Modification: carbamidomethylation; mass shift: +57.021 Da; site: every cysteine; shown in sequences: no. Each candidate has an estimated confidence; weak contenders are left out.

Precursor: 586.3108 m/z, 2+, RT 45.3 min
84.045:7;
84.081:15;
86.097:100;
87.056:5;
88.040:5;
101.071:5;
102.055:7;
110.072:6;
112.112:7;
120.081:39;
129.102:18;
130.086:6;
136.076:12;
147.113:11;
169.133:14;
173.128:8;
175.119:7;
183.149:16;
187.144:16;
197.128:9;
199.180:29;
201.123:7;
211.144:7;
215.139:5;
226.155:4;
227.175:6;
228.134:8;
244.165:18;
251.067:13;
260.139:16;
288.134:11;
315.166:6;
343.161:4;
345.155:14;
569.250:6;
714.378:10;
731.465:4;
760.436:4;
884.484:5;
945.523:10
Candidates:
#1 (+26.02)-NFGIGGDIQPK (90%)
Modifications: an acetaldehyde adduct on the N-terminus | Monoisotopic mass: 1170.6033 Da | Precursor mass error: +3.2 ppm | Backbone bonds with an ion: 5 of 10 | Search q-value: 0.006 | Residues the ladder does not order: N1-F2, G5-Q9
Annotation:
imm. Q-17: 84.045
imm. K-17: 84.081
imm. L/I: 86.097
imm. N: 87.056
imm. D: 88.040
imm. Q: 101.071
imm. F: 120.081
y1-18: 129.102
y1-17: 130.086
y1: 147.113
y2-18: 226.155
int(GIG): 228.134
y2: 244.165
a2: 260.139
b2: 288.134
int(IGGD): 343.161
b3: 345.155
y7: 714.378
y9: 884.484

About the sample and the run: Proteins of the sea anemone Heteractis magnifica tentacle and column were profiled by integrating transcriptome and shotgun proteomics to catalogue venom and functional protein families. This deposit holds tissue proteome runs; the tissues were compared descriptively. Recorded for this sample: organism: Heteractis magnifica; material: tentacle tissue. Protease: trypsin. Instrument: Q Exactive, HCD.